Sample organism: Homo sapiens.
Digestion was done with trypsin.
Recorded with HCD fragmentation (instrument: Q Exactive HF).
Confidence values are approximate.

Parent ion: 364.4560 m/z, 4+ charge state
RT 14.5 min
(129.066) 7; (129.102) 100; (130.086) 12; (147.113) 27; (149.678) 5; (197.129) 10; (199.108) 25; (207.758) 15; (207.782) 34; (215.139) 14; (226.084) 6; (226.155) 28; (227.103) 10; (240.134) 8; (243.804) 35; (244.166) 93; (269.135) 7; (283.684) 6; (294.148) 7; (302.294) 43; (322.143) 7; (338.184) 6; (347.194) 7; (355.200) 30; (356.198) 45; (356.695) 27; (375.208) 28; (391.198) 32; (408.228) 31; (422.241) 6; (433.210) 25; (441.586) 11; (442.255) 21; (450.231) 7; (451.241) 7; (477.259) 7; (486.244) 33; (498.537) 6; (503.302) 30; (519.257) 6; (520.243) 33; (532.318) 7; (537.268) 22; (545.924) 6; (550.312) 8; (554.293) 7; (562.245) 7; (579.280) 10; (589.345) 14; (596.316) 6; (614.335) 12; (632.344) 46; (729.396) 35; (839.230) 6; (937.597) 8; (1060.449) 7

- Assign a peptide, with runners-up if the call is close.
  NQLKELPEKMPK (confident, 99%)

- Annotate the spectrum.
  y1-H2O at 129.10, y1-NH3 at 130.09, y1 at 147.11, PE-CO internal at 199.11, b2-NH3 at 226.08, y2-H2O at 226.16, PE internal at 227.10, y6^3 at 243.80, y2 at 244.17, b3-H2O at 338.18, b6-NH3^2 at 355.20, b3 at 356.20, y6-NH3^2 at 356.70, y3 at 375.21, y8-H2O^2 at 477.26, y4 at 503.30, y9^2 at 550.31, y5-H2O at 614.34, y5 at 632.34, y6 at 729.40

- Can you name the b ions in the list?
  b3.

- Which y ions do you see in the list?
  y1, y2, y3, y4, y5, y6 and y9.

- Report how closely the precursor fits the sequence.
  Since the calculated m/z is 364.4563, the error works out to -1.0 ppm.

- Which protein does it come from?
  Decorin (DCN, P07585), residues 139 to 150.